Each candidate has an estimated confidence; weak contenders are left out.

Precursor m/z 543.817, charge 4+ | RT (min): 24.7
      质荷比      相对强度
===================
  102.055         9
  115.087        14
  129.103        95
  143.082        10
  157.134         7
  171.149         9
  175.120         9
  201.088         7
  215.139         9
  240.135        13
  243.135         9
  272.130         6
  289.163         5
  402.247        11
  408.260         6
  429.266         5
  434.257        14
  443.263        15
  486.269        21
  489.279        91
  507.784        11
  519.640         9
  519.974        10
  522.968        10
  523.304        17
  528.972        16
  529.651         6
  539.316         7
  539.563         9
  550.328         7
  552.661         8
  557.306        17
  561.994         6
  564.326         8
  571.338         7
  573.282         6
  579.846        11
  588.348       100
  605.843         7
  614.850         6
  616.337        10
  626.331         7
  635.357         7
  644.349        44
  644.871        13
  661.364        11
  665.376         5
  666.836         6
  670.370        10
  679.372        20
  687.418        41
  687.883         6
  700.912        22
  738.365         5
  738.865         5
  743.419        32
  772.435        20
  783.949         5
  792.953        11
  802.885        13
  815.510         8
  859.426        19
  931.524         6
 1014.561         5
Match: TRIDASKLELTEKVVSINR - 99%
Modifications: none | Chemical formula: C93H166N28O31 | Calculated mass: 2171.2274 Da | Backbone bonds with an ion: 14 of 18
Fragment annotation:
175.120,y1
289.163,y2
402.247,y3
489.279,y4
588.348,y5
687.418,y6
815.510,y7
408.260,y7++
523.304,y9++
579.846,y10++
700.912,y12++
539.316,y14+++
486.269,b4
557.306,b5
772.435,b7
443.263,b8++
1014.561,b9
507.784,b9++
564.326,b10++
614.850,b11++
679.372,b12++
743.419,b13++
792.953,b14++
528.972,b14+++
561.994,b15+++
571.338,y10-NH3++
626.331,b6-H2O
434.257,b8-H2O++
605.843,b11-H2O++
670.370,b12-H2O++
783.949,b14-H2O++
539.563,p-NH3++++
215.139,int LT
243.135,int LE
102.055,Imm-E

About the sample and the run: Sample from Desulfofundulus sp. TPOSR. Sample details: strain: TPOSR (DSM 110707); genome: GCF_011393055.1; material: cells; treatment: lactate (20 mM) as electron donor; time: mid-exponential phase. The proteins had been digested by trypsin. Acquisition: HCD on Orbitrap Exploris 480.